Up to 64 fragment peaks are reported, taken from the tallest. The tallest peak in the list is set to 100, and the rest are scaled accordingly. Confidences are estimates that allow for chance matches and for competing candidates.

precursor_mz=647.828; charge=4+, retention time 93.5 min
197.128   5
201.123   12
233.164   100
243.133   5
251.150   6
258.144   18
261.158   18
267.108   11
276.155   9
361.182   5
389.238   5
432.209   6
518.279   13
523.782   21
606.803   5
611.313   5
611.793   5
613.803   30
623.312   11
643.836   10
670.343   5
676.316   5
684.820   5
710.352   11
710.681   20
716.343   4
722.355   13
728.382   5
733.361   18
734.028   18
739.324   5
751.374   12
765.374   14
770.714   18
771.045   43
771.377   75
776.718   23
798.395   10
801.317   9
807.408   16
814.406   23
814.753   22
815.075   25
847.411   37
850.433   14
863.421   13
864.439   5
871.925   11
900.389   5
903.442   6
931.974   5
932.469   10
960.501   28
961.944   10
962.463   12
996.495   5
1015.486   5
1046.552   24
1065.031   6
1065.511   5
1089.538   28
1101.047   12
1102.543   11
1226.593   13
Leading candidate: FLQAHEHLSWLHEINSQELEK, 99%
Mods: none
Calculated mass: 2587.2819 Da
Backbone bonds with an ion: 15 of 20
Species: Homo sapiens
Precursor neutral mass: 2587.283 Da
Order not shown by the fragments: Q3-A4, L8-W10, S16-Q17, E20-K21
Annotation:
197.128   5 "?"
201.123   12 "int LS"
233.164   100 "a2"
243.133   5 "int EI"
251.150   6 "int HL"
258.144   18 "y2-H2O"
261.158   18 "b2"
267.108   11 "int HE"
276.155   9 "y2"
361.182   5 "?"
389.238   5 "y3"
432.209   6 "b7(2+)"
518.279   13 "y4"
523.782   21 "?"
606.803   5 "?"
611.313   5 "?"
611.793   5 "?"
613.803   30 "y10(2+)"
623.312   11 "?"
643.836   10 "?"
670.343   5 "y11(2+)"
676.316   5 "?"
684.820   5 "?"
710.352   11 "y17(3+)"
710.681   20 "y17(3+) M+1"
716.343   4 "y6-NH3"
722.355   13 "?"
728.382   5 "?"
733.361   18 "y6"
734.028   18 "b18(3+)"
739.324   5 "?"
751.374   12 "?"
765.374   14 "?"
770.714   18 "?"
771.045   43 "?"
771.377   75 "?"
776.718   23 "y19(3+)"
798.395   10 "y13-NH3(2+)"
801.317   9 "?"
807.408   16 "?"
814.406   23 "y20(3+)"
814.753   22 "?"
815.075   25 "?"
847.411   37 "y7"
850.433   14 "?"
863.421   13 "b7"
864.439   5 "?"
871.925   11 "?"
900.389   5 "?"
903.442   6 "?"
931.974   5 "y15(2+)"
932.469   10 "y15(2+) M+1"
960.501   28 "y8"
961.944   10 "?"
962.463   12 "?"
996.495   5 "y16(2+)"
1015.486   5 "?"
1046.552   24 "?"
1065.031   6 "y17(2+)"
1065.511   5 "?"
1089.538   28 "y9"
1101.047   12 "?"
1102.543   11 "?"
1226.593   13 "y10"

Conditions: Origin (species): Homo sapiens. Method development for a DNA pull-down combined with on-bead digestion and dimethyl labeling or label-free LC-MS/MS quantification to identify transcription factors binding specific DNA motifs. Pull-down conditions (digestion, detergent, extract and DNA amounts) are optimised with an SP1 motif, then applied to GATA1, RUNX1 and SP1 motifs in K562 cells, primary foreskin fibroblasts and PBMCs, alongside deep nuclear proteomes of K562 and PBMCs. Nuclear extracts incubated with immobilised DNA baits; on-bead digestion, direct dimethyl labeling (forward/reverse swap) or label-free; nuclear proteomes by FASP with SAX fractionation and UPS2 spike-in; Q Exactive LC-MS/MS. Sample conditions: strain: K562; treatment: none (nuclear proteome); extract: nuclear extract, FASP digest; method: label-free, SAX fractionation; fraction: SAX pH 4. Precursors were fragmented using HCD.